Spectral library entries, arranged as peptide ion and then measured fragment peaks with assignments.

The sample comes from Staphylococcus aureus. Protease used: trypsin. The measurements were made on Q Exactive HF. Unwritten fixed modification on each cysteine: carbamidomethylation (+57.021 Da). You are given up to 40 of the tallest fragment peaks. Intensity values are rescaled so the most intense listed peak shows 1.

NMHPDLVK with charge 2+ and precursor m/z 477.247
110.0717 1.000 <Imm-H>
84.0814 0.548 <Imm-K-17>
147.1129 0.539 <y1>
130.0865 0.536 <y1-17>
326.1712 0.494 <int(PDL)>
129.1025 0.463 <y1-18>
72.0814 0.459 <Imm-V>
170.0925 0.382
213.0871 0.327 <int(PD)>
571.3452 0.292 <y5>
383.1495 0.247 <b3>
86.0970 0.242 <Imm-L/I>
365.1390 0.241 <b3-18>
332.1355 0.179
70.0658 0.149 <Imm-P>
120.0811 0.146
104.0533 0.143 <Imm-M>
246.1815 0.128 <y2>
397.2450 0.122
251.0960 0.122
595.2292 0.117 <b5>
218.0959 0.111 <a2>
359.2651 0.109 <y3>
153.0660 0.107
235.1190 0.105 <int(HP)>
175.1191 0.102
269.1067 0.096 <int(MH)>
463.2296 0.090 <int(HPDL)>
425.2441 0.079
87.0558 0.078 <a1>
88.0399 0.078 <Imm-D>
348.1128 0.070
350.1465 0.065 <int(HPD)>
234.1347 0.061
474.2924 0.060 <y4>
229.0641 0.059 <b2-17>
366.1200 0.057 <b3-17>
125.0712 0.057
279.0912 0.056
708.3132 0.055 <b6>
Est. probability: 0.99

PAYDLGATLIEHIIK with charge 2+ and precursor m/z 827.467
169.0973 1.000 <b2>
447.1875 0.890 <b4>
141.1024 0.704 <a2>
136.0759 0.531 <Imm-Y>
120.0812 0.322
312.1781 0.317
1094.6592 0.311 <y10>
303.5533 0.306
835.4703 0.300
722.3821 0.271
185.1651 0.265
380.1929 0.264 <int(IEH)>
332.1616 0.262 <b3>
213.1598 0.254
147.1128 0.234 <y1>
510.3413 0.226 <y4>
532.2770 0.220
175.1192 0.197
639.3821 0.186 <y5>
129.1027 0.174 <y1-18>
279.0979 0.170 <int(YD)>
948.5504 0.164
229.1183 0.162 <int(DL)>
752.4665 0.146 <y6>
350.1349 0.146 <int(AYD)>
966.5993 0.144 <y8>
251.1503 0.134 <int(HI)>
130.0866 0.132 <y1-17>
606.3591 0.130
223.1555 0.127 <int(HI-28)>
797.4047 0.124
1207.7399 0.122 <y11>
363.6887 0.116
493.2784 0.115 <int(LIEH)>
1323.7657 0.106
401.1834 0.106
201.1236 0.105 <int(DL-28)>
694.3868 0.100
594.3244 0.096
131.0856 0.096
Est. probability: 0.99

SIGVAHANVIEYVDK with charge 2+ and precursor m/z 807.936
279.1341 1.000
136.0758 0.896 <Imm-Y>
249.1599 0.578
277.1548 0.526
129.1024 0.419 <y1-18>
173.1286 0.341 <a2>
262.1400 0.291 <y2>
147.1129 0.268 <y1>
157.0973 0.237 <int(GV)>
201.1235 0.219 <b2>
258.1449 0.206 <b3>
185.0922 0.181
130.0864 0.163 <y1-17>
367.1693 0.155
849.4582 0.151 <b9>
366.1657 0.142
1091.5841 0.140 <b11>
209.1035 0.135 <int(AH)>
251.1027 0.126
524.2719 0.119 <y4>
397.2438 0.108
181.0972 0.092
361.2081 0.092 <y3>
226.1186 0.091
294.1815 0.091
244.1657 0.091
962.5392 0.090 <b10>
219.1163 0.089
215.1390 0.084
199.1079 0.081
750.3876 0.078 <b8>
182.0813 0.075
1050.5465 0.073 <y9>
171.1129 0.072 <int(IG)>
230.1138 0.072
244.1288 0.071 <y2-18>
441.2220 0.069
120.0810 0.069
415.1692 0.066
565.3097 0.065 <b6>
Est. probability: 0.90

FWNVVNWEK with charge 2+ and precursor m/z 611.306
120.0811 1.000 <Imm-F>
175.0867 0.993
159.0918 0.480 <Imm-W>
306.1601 0.413 <a2>
86.0970 0.308
201.1235 0.288
214.1187 0.262 <int(NV)>
187.0867 0.230
301.1297 0.203 <int(WN)>
334.1552 0.196 <b2>
576.2773 0.190 <y4>
462.2344 0.184 <y3>
186.1239 0.184 <int(NV-28)>
132.0810 0.177
130.0653 0.168
313.1870 0.144 <int(NVV)>
110.0717 0.142
675.3461 0.142 <y5>
147.0917 0.140
888.4569 0.135 <y7>
147.1129 0.133 <y1>
136.0758 0.126
229.1182 0.123
129.1024 0.117 <y1-18>
258.1447 0.108 <y2-18>
276.1552 0.104 <y2>
175.1191 0.098
284.1034 0.093
130.0863 0.087 <y1-17>
400.1986 0.083 <int(WNV)>
170.0602 0.081
559.2505 0.079 <y4-17>
273.1347 0.075 <int(WN-28)>
87.0558 0.068 <Imm-N>
430.1721 0.065 <int(NWE)>
448.1970 0.060 <b3>
774.4124 0.060 <y6>
992.5699 0.060
820.4856 0.056
921.5319 0.054
Est. probability: 0.99

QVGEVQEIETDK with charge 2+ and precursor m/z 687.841
187.0715 1.000 <int(GE)>
183.1130 0.965
200.1395 0.801 <a2>
147.1129 0.696 <y1>
129.1025 0.693 <y1-18>
182.1290 0.586
316.1504 0.538
130.0864 0.465 <y1-17>
363.1873 0.461 <y3>
492.2297 0.364 <y4>
228.1345 0.323 <b2>
396.1879 0.304 <b4-18>
102.0554 0.297 <Imm-E>
262.1400 0.285 <y2>
605.3151 0.278 <y5>
258.1087 0.275 <int(QE)>
110.0717 0.263
101.0715 0.243 <a1>
401.2397 0.229
845.3898 0.221 <y7-17>
429.2341 0.219
210.1239 0.218 <b2-18>
211.1080 0.218 <b2-17>
474.2195 0.213 <y4-18>
170.0449 0.201
734.3570 0.200 <y6>
1147.5476 0.197 <y10>
129.0660 0.194
155.1180 0.183
961.4832 0.183 <y8>
278.1534 0.182
752.3585 0.180 <b7-18>
397.1692 0.176 <b4-17>
357.1768 0.172 <int(EVQ)>
286.1395 0.169 <int(VGE)>
862.4160 0.167 <y7>
240.1344 0.159
240.0980 0.153 <int(QE-18)>
104.0533 0.147
260.1972 0.132
Est. probability: 0.99